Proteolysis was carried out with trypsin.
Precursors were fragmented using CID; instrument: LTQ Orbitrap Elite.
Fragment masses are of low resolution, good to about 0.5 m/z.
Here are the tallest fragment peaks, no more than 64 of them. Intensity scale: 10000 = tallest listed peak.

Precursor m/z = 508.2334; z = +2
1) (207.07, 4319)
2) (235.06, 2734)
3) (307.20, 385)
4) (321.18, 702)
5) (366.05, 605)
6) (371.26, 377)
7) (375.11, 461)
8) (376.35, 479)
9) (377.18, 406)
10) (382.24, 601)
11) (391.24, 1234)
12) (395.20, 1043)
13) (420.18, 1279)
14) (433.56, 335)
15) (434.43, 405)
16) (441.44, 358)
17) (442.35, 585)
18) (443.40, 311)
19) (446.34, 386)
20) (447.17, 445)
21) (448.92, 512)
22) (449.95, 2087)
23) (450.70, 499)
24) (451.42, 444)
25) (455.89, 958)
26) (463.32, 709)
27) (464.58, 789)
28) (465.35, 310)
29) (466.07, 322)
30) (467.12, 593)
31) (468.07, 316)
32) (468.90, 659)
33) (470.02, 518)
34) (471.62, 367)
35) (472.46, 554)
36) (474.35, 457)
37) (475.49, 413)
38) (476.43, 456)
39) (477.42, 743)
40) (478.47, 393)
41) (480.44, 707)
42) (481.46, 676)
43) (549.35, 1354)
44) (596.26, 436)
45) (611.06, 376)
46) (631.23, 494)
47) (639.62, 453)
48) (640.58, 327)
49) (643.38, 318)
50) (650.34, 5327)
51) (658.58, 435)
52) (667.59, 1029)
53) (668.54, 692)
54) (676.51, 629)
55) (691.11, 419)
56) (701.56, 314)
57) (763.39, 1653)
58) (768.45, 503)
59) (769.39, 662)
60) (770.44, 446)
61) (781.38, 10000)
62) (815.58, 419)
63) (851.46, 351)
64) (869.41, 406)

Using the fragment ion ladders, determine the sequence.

The precursor at m/z 508.2334 with charge 2+ has a neutral mass of 1014.452 Da.

From the C-terminus, the y series, with water plus one proton (19.018) as its origin:
y2 307.20: +288.18 = a gap (could be C(+57.02) + K/Q, in either order)
y3 420.18: +112.98 = L/I
y4 549.35: +129.17 = E
y5 650.34: +100.99 = T
y6 781.38: +131.04 = M
Going from the last y ion to the whole peptide (MH+): 234.08 = a gap (could be A + Y, or F + S, or H + P, or M(+15.99) + S, in either order)

In the b series, reading runs from the N-terminus and begins at a proton (1.007):
b2 235.06: +234.05 = a gap (could be A + Y, or F + S, or H + P, or M(+15.99) + S, in either order)
b3 366.05: +130.99 = M
b4 467.12: +101.07 = T
b5 596.26: +129.14 = E
b7 869.41: +273.15 = a gap (could be C(+57.02) + L/I, or S + W, in either order)
From: last b ion; to: whole peptide (MH+ - H2O); difference: 128.04 = K/Q

Joining the ladders at b 869.41 and y 307.20: 160.14 = C(+57.02)

Sequence with mass gaps: [gap 234.05]MTELC(+57.02)(K/Q). Mass does not tell L from I, so L stands for either.

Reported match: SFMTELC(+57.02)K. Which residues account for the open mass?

SF accounts for the 234.05 gap (calc. 234.100).
Calculated mass 1014.451 Da; observed 1014.452 Da.

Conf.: confident, 99%
Labelled peaks: 207.07 = a2+ | 235.06 = b2+ | 307.20 = y2+ | 366.05 = b3+ | 391.24 = y6++ | 420.18 = y3+ | 455.89 = y7-H2O++ | 467.12 = b4+ | 549.35 = y4+ | 596.26 = b5+ | 650.34 = y5+ | 763.39 = y6-H2O+ | 781.38 = y6+ | 869.41 = b7+